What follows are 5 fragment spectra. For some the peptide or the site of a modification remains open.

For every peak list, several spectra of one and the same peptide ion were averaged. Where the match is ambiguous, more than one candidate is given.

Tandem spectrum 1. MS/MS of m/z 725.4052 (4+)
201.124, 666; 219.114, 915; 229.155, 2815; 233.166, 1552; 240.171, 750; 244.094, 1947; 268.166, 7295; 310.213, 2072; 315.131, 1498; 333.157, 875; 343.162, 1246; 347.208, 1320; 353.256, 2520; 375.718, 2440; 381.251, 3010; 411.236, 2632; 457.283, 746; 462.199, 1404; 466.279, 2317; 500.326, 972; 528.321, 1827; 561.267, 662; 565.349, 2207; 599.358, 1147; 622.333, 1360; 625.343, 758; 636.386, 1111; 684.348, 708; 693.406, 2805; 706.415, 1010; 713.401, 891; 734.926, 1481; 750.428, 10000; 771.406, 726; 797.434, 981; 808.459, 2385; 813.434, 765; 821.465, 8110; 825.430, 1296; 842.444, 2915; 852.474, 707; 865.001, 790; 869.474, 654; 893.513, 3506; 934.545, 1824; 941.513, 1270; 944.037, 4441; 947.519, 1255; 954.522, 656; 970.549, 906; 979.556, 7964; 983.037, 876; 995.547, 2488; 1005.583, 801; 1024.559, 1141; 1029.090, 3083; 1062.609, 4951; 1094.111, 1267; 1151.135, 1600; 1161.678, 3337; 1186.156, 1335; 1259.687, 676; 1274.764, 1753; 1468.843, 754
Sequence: APVIFANEVATGLFGHLVGAIAGGAVYRK (prob. 0.99)
Calculated monoisotopic mass: 2897.5916 Da | Bonds covered: 24 of 28
Labelled peaks:
201.124, 666 (n/a); 219.114, 915 (int(FA)); 229.155, 2815 (n/a); 233.166, 1552 (n/a); 240.171, 750 (a(3)); 244.094, 1947 (int(NE)); 268.166, 7295 (b(3)); 310.213, 2072 (int(PVI)); 315.131, 1498 (int(ANE)); 333.157, 875 (int(FAN)); 343.162, 1246 (int(NEV)); 347.208, 1320 (y(6)^2); 353.256, 2520 (a(4)); 375.718, 2440 (y(7)^2); 381.251, 3010 (b(4)); 411.236, 2632 (y(8)^2); 457.283, 746 (int(PVIF)); 462.199, 1404 (int(FANE)); 466.279, 2317 (y(3)); 500.326, 972 (a(5)); 528.321, 1827 (b(5)); 561.267, 662 (n/a); 565.349, 2207 (y(4)); 599.358, 1147 (b(6)); 622.333, 1360 (n/a); 625.343, 758 (n/a); 636.386, 1111 (y(5)); 684.348, 708 (n/a); 693.406, 2805 (y(6)); 706.415, 1010 (y(14)^2); 713.401, 891 (b(7)); 734.926, 1481 (y(15)^2); 750.428, 10000 (y(7)); 771.406, 726 (n/a); 797.434, 981 (n/a); 808.459, 2385 (y(16)^2); 813.434, 765 (n/a); 821.465, 8110 (y(8)); 825.430, 1296 (n/a); 842.444, 2915 (b(8)); 852.474, 707 (n/a); 865.001, 790 (y(17)^2); 869.474, 654 (b(17)^2); 893.513, 3506 (y(18)^2); 934.545, 1824 (y(9)); 941.513, 1270 (b(9)); 944.037, 4441 (y(19)^2); 947.519, 1255 (b(19)^2); 954.522, 656 (n/a); 970.549, 906 (y(20)-H2O^2); 979.556, 7964 (y(20)^2); 983.037, 876 (b(20)^2); 995.547, 2488 (n/a); 1005.583, 801 (y(10)); 1024.559, 1141 (n/a); 1029.090, 3083 (y(21)^2); 1062.609, 4951 (y(11)); 1094.111, 1267 (n/a); 1151.135, 1600 (n/a); 1161.678, 3337 (y(12)); 1186.156, 1335 (y(24)^2); 1259.687, 676 (y(25)^2); 1274.764, 1753 (y(13)); 1468.843, 754 (y(15))

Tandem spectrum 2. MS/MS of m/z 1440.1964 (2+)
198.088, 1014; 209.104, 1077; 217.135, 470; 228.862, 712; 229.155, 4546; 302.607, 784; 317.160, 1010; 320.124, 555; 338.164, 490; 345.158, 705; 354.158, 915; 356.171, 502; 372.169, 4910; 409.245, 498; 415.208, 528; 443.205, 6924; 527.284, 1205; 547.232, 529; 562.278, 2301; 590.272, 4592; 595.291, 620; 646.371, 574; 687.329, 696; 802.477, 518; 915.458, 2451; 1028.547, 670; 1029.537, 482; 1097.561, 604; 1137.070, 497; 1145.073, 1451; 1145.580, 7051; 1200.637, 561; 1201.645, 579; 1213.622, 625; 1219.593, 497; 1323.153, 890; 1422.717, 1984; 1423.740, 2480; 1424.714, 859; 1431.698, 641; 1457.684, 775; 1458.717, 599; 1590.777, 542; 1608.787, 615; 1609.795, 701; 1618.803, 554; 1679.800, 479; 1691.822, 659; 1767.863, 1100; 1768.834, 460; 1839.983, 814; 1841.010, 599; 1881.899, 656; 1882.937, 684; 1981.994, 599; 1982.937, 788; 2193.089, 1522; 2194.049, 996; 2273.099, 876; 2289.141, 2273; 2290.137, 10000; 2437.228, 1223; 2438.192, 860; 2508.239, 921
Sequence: AYHAFPPLTN(deam)SAGEPTGAMYGVLNMLR (prob. 0.90)
Calculated monoisotopic mass: 2878.3782 Da | Bonds covered: 12 of 26
Labelled peaks:
198.088, 1014 (n/a); 209.104, 1077 (int(HA)); 217.135, 470 (n/a); 228.862, 712 (n/a); 229.155, 4546 (n/a); 302.607, 784 (n/a); 317.160, 1010 (n/a); 320.124, 555 (n/a); 338.164, 490 (n/a); 345.158, 705 (n/a); 354.158, 915 (b(3)-H2O); 356.171, 502 (int(HAF)); 372.169, 4910 (b(3)); 409.245, 498 (int(PPLT)); 415.208, 528 (a(4)); 443.205, 6924 (b(4)); 527.284, 1205 (n/a); 547.232, 529 (n/a); 562.278, 2301 (a(5)); 590.272, 4592 (b(5)); 595.291, 620 (n/a); 646.371, 574 (y(5)); 687.329, 696 (b(6)); 802.477, 518 (y(7)); 915.458, 2451 (n/a); 1028.547, 670 (n/a); 1029.537, 482 (n/a); 1097.561, 604 (n/a); 1137.070, 497 (y(22)-NH3^2); 1145.073, 1451 (n/a); 1145.580, 7051 (y(22)^2); 1200.637, 561 (n/a); 1201.645, 579 (n/a); 1213.622, 625 (n/a); 1219.593, 497 (n/a); 1323.153, 890 (y(25)^2); 1422.717, 1984 (y(13)); 1423.740, 2480 (y(13) 13C); 1424.714, 859 (n/a); 1431.698, 641 (precursor-NH3^2); 1457.684, 775 (b(14)); 1458.717, 599 (n/a); 1590.777, 542 (y(15)-H2O); 1608.787, 615 (y(15)); 1609.795, 701 (y(15) 13C); 1618.803, 554 (n/a); 1679.800, 479 (y(16)); 1691.822, 659 (n/a); 1767.863, 1100 (n/a); 1768.834, 460 (n/a); 1839.983, 814 (n/a); 1841.010, 599 (n/a); 1881.899, 656 (y(18)); 1882.937, 684 (n/a); 1981.994, 599 (n/a); 1982.937, 788 (y(19)); 2193.089, 1522 (y(21)); 2194.049, 996 (n/a); 2273.099, 876 (y(22)-NH3); 2289.141, 2273 (n/a); 2290.137, 10000 (y(22)); 2437.228, 1223 (y(23)); 2438.192, 860 (y(23) 13C); 2508.239, 921 (y(24))

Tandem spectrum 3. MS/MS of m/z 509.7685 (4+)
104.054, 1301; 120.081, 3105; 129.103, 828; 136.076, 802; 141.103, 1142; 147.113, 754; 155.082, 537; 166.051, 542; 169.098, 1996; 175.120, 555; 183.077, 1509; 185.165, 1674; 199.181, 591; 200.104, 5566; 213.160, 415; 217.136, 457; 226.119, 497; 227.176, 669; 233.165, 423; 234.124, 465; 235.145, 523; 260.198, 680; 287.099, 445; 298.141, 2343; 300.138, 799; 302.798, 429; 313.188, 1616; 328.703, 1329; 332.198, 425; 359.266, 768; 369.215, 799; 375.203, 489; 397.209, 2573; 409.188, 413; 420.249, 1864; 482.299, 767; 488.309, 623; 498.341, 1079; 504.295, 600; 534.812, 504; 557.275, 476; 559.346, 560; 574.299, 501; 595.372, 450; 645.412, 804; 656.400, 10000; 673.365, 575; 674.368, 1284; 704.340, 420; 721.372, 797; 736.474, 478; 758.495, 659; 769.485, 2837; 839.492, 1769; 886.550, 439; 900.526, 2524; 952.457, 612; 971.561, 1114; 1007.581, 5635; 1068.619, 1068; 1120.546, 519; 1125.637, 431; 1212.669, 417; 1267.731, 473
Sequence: AQIFNFSSGPAM(ox)LPAEVLK (prob. 0.98)
Calculated monoisotopic mass: 2035.0448 Da | Bonds covered: 13 of 18
Labelled peaks:
104.054, 1301 (imm(M)); 120.081, 3105 (imm(F)); 129.103, 828 (y(1)-H2O); 136.076, 802 (n/a); 141.103, 1142 (int(PA-CO)); 147.113, 754 (y(1)); 155.082, 537 (int(GP)); 166.051, 542 (n/a); 169.098, 1996 (int(PA)); 175.120, 555 (n/a); 183.077, 1509 (b(2)-NH3); 185.165, 1674 (int(VL-CO)); 199.181, 591 (n/a); 200.104, 5566 (b(2)); 213.160, 415 (int(VL)); 217.136, 457 (n/a); 226.119, 497 (int(GPA)); 227.176, 669 (n/a); 233.165, 423 (n/a); 234.124, 465 (n/a); 235.145, 523 (n/a); 260.198, 680 (y(2)); 287.099, 445 (n/a); 298.141, 2343 (int(PAE)); 300.138, 799 (n/a); 302.798, 429 (n/a); 313.188, 1616 (b(3)); 328.703, 1329 (y(6)^2); 332.198, 425 (n/a); 359.266, 768 (y(3)); 369.215, 799 (n/a); 375.203, 489 (int(IFN)); 397.209, 2573 (int(PAEV)); 409.188, 413 (int(FNF)); 420.249, 1864 (n/a); 482.299, 767 (n/a); 488.309, 623 (y(4)); 498.341, 1079 (n/a); 504.295, 600 (n/a); 534.812, 504 (n/a); 557.275, 476 (b(5)-NH3); 559.346, 560 (y(5)); 574.299, 501 (b(5)); 595.372, 450 (n/a); 645.412, 804 (n/a); 656.400, 10000 (y(6)); 673.365, 575 (n/a); 674.368, 1284 (n/a); 704.340, 420 (b(6)-NH3); 721.372, 797 (b(6)); 736.474, 478 (n/a); 758.495, 659 (n/a); 769.485, 2837 (y(7)); 839.492, 1769 (n/a); 886.550, 439 (n/a); 900.526, 2524 (n/a); 952.457, 612 (b(9)); 971.561, 1114 (n/a); 1007.581, 5635 (n/a); 1068.619, 1068 (n/a); 1120.546, 519 (b(11)); 1125.637, 431 (n/a); 1212.669, 417 (n/a); 1267.731, 473 (n/a)

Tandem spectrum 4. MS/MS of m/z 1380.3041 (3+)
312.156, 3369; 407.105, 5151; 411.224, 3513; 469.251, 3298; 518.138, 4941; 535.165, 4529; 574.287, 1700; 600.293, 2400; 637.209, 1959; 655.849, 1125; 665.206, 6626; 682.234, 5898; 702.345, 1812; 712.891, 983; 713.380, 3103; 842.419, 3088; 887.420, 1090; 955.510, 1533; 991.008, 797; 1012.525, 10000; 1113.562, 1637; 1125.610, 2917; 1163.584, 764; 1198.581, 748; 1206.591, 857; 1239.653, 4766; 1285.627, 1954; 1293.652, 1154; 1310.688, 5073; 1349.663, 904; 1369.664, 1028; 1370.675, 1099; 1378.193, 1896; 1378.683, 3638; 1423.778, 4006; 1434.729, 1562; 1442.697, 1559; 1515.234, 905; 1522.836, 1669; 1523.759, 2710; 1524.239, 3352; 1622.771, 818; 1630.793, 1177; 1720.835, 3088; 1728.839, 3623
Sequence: C(cam)MDQFPVDVYQGGAGTSVN(deam)MNTNEVLANIGLELMGHQK (prob. 0.45); alternatively C(cam)MDQFPVDVYQGGAGTSVNMN(deam)TNEVLANIGLELMGHQK (prob. 0.30); alternatively C(cam)MDQFPVDVYQGGAGTSVNMNTN(deam)EVLANIGLELMGHQK (prob. 0.20)
Positional isomers that this scan does not fully resolve.
Labelled peaks for the first candidate:
312.156, 3369 (int(PVD)); 407.105, 5151 (b(3)); 411.224, 3513 (int(PVDV)); 469.251, 3298 (y(4)); 518.138, 4941 (b(4)-NH3); 535.165, 4529 (b(4)); 574.287, 1700 (int(PVDVY)); 600.293, 2400 (y(5)); 637.209, 1959 (n/a); 655.849, 1125 (y(12)^2); 665.206, 6626 (b(5)-NH3); 682.234, 5898 (b(5)); 702.345, 1812 (int(PVDVYQ)); 712.891, 983 (n/a); 713.380, 3103 (y(6)); 842.419, 3088 (y(7)); 887.420, 1090 (n/a); 955.510, 1533 (y(8)); 991.008, 797 (y(18)^2); 1012.525, 10000 (y(9)); 1113.562, 1637 (n/a); 1125.610, 2917 (y(10)); 1163.584, 764 (y(21)^2); 1198.581, 748 (y(22)-NH3^2); 1206.591, 857 (n/a); 1239.653, 4766 (y(11)); 1285.627, 1954 (n/a); 1293.652, 1154 (y(12)-NH3); 1310.688, 5073 (y(12)); 1349.663, 904 (n/a); 1369.664, 1028 (y(27)-H2O^2); 1370.675, 1099 (n/a); 1378.193, 1896 (n/a); 1378.683, 3638 (y(27)^2); 1423.778, 4006 (y(13)); 1434.729, 1562 (n/a); 1442.697, 1559 (y(28)^2); 1515.234, 905 (y(29)-H2O^2); 1522.836, 1669 (y(14)); 1523.759, 2710 (n/a); 1524.239, 3352 (y(29)^2); 1622.771, 818 (y(31)-NH3^2); 1630.793, 1177 (n/a); 1720.835, 3088 (y(33)-NH3^2); 1728.839, 3623 (n/a)

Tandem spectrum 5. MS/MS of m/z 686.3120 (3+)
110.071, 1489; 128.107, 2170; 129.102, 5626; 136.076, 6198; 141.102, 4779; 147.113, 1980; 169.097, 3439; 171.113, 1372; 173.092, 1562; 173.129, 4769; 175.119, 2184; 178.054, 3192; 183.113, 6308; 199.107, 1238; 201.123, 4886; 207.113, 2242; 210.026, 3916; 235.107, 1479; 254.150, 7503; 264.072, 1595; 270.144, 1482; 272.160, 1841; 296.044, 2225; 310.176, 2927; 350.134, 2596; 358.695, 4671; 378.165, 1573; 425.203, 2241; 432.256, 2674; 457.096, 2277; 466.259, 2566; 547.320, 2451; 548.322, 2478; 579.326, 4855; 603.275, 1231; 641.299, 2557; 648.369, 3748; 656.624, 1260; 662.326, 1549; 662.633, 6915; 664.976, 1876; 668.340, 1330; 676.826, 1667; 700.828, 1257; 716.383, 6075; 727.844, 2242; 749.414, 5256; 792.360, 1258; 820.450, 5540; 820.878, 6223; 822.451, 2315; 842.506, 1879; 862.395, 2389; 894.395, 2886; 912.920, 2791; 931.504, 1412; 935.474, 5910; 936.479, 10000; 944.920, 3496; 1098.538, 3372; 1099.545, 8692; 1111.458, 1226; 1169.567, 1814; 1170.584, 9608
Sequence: APTM(ox)GEMYNDSKHFSIGR (prob. 0.99)
Calculated monoisotopic mass: 2055.9142 Da | Bonds covered: 12 of 17
Labelled peaks:
110.071, 1489 (imm(H)); 128.107, 2170 (n/a); 129.102, 5626 (n/a); 136.076, 6198 (imm(Y)); 141.102, 4779 (a(2)); 147.113, 1980 (n/a); 169.097, 3439 (b(2)); 171.113, 1372 (n/a); 173.092, 1562 (n/a); 173.129, 4769 (n/a); 175.119, 2184 (y(1)); 178.054, 3192 (n/a); 183.113, 6308 (n/a); 199.107, 1238 (n/a); 201.123, 4886 (n/a); 207.113, 2242 (n/a); 210.026, 3916 (n/a); 235.107, 1479 (n/a); 254.150, 7503 (n/a); 264.072, 1595 (n/a); 270.144, 1482 (b(3)); 272.160, 1841 (n/a); 296.044, 2225 (n/a); 310.176, 2927 (n/a); 350.134, 2596 (n/a); 358.695, 4671 (y(6)^2); 378.165, 1573 (n/a); 425.203, 2241 (n/a); 432.256, 2674 (y(4)); 457.096, 2277 (n/a); 466.259, 2566 (y(8)^2); 547.320, 2451 (n/a); 548.322, 2478 (n/a); 579.326, 4855 (y(5)); 603.275, 1231 (n/a); 641.299, 2557 (n/a); 648.369, 3748 (n/a); 656.624, 1260 (n/a); 662.326, 1549 (y(11)^2); 662.633, 6915 (y(17)^3); 664.976, 1876 (precursor-CH4SO^3); 668.340, 1330 (n/a); 676.826, 1667 (n/a); 700.828, 1257 (n/a); 716.383, 6075 (y(6)); 727.844, 2242 (y(12)^2); 749.414, 5256 (n/a); 792.360, 1258 (y(13)^2); 820.450, 5540 (n/a); 820.878, 6223 (y(14)^2); 822.451, 2315 (n/a); 842.506, 1879 (n/a); 862.395, 2389 (y(15)-CH4SO^2); 894.395, 2886 (y(15)^2); 912.920, 2791 (y(16)-CH4SO^2); 931.504, 1412 (y(8)); 935.474, 5910 (n/a); 936.479, 10000 (n/a); 944.920, 3496 (y(16)^2); 1098.538, 3372 (n/a); 1099.545, 8692 (n/a); 1111.458, 1226 (n/a); 1169.567, 1814 (n/a); 1170.584, 9608 (n/a)

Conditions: Sample: Escherichia coli. Fragmentation method: HCD.